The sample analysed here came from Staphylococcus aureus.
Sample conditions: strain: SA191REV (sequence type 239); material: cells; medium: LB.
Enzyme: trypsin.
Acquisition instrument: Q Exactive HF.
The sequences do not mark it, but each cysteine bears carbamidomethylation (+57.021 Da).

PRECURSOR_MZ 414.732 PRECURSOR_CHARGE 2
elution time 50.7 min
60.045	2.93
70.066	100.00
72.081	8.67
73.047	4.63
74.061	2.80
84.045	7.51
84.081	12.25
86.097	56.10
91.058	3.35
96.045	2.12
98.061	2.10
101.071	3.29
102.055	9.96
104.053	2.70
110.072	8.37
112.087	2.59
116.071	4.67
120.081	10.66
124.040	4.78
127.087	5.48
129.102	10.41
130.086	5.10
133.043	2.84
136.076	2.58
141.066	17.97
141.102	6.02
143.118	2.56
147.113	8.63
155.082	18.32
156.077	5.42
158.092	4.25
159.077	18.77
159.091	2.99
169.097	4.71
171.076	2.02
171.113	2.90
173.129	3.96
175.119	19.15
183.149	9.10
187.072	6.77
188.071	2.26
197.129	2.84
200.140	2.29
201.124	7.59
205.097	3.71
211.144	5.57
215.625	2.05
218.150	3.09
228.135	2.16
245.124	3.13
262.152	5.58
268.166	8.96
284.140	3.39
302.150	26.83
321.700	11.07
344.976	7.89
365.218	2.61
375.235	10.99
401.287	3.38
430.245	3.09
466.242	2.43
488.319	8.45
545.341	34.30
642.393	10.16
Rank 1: GEPGLLSR, likely; GEPGLISR, unlikely
Mass alone cannot separate the I and L versions.
Assigned peaks for the first candidate: {"60.05": "imm S", "70.07": "imm P", "84.05": "imm E-18", "86.10": "imm L/I", "102.06": "imm E", "112.09": "imm R-17", "127.09": "internal PG-28", "143.12": "internal GL-28", "155.08": "internal PG", "158.09": "y1-17", "159.08": "a2", "171.11": "internal GL", "173.13": "internal LS-28", "175.12": "y1", "187.07": "b2", "201.12": "internal LS", "245.12": "y2-17", "262.15": "y2", "268.17": "internal PGL", "321.70": "y6^2", "375.24": "y3", "488.32": "y4", "545.34": "y5", "642.39": "y6"}